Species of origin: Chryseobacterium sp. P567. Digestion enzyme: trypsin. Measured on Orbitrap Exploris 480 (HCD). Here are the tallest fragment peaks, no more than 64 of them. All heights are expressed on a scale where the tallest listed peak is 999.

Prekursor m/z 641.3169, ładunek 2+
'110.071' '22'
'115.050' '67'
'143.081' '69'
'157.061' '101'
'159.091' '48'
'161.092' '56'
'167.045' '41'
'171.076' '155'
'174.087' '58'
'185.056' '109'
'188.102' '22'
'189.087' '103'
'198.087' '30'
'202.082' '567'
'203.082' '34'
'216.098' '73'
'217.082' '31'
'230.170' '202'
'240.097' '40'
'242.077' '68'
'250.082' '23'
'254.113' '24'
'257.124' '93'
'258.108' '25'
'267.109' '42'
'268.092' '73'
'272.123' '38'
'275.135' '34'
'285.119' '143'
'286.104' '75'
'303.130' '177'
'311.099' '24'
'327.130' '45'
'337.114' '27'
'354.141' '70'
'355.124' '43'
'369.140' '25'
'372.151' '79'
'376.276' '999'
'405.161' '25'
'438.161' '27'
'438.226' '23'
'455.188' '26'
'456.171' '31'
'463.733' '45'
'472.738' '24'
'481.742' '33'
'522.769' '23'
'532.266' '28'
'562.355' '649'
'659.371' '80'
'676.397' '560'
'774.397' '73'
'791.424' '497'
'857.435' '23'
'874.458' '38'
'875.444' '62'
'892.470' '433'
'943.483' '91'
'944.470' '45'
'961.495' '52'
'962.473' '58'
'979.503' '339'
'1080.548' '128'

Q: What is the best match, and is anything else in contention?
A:
- SNTSTDNWK[+229.1629] [very strong]

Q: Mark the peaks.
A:
mz,ion
376.276,y1
562.355,y2
202.082,b2
676.397,y3
791.424,y4
892.470,y5
979.503,y6
230.170,cleaved tag
303.130,b3
171.076,int(TS-H2O)
285.119,b3-H2O
1080.548,y7
185.056,b2-NH3
189.087,int(TS)
659.371,y3-NH3
372.151,b4-H2O
286.104,b3-NH3
216.098,int(NT)
774.397,y4-NH3
875.444,y5-NH3
962.473,y6-NH3
174.087,a2
161.092,int(TS-CO)
961.495,y6-H2O
159.091,immonium W
874.458,y5-H2O
275.135,a3
481.742,y6-NH3++
217.082,int(TD)
198.087,int(NT-H2O)
532.266,y7-NH3++
405.161,int(TSTD)
438.226,y5-NH3++
188.102,int(NT-CO)

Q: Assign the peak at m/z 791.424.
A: That peak, m/z 791.424, is y4: the last 4 residues (DNWK), charge 1+.

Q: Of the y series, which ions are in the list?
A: y1, y2, y3, y4, y5, y6 and y7.

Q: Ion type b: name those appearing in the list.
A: b2 and b3.

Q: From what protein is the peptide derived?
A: DUF349 domain-containing protein (EG352_19055, A0AAD1DWN7, Chryseobacterium indologenes), residues 447 to 455; number of other genes with the same peptide: 1.